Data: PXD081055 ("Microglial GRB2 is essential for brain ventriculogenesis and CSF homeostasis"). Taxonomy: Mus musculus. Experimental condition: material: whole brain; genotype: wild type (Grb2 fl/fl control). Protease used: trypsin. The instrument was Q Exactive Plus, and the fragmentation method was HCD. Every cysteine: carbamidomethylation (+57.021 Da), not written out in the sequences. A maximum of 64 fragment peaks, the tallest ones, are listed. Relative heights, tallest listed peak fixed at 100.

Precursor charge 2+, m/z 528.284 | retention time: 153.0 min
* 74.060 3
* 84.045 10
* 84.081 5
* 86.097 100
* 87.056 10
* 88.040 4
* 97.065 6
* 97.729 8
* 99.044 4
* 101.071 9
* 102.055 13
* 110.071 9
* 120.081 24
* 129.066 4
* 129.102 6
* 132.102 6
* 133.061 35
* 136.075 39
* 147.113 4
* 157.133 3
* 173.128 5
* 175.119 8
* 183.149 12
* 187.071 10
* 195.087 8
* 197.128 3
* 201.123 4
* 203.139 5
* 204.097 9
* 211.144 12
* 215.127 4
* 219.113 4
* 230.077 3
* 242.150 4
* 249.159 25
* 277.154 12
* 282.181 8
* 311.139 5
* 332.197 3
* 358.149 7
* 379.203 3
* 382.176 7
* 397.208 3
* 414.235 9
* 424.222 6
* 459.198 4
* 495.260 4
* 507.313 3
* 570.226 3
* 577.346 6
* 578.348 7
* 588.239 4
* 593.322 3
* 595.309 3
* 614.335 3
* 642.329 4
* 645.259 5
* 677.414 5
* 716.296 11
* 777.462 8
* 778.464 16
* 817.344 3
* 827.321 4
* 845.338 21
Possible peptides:
#1 IYFAFPLAN	very strong
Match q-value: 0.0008; Taxon: Mus musculus; Neutral mass: 1054.553 Da; Specificity: one end was not made by the enzyme
Peak annotations:
mz,ion
133.061,y1 +N
204.097,y2 +A
414.235,y4 +PL
277.154,b2 +IY
424.222,b3 +F
495.260,b4 +A
642.329,b5 +F
187.071,y2-17
397.208,y4-17
249.159,a2
614.335,a5
183.149,internal-PL-28
211.144,internal-PL
219.113,internal-FA
282.181,internal-PLA
311.139,internal-YF
382.176,internal-YFA
86.097,Imm-L/I
87.056,Imm-N
120.081,Imm-F
136.075,Imm-Y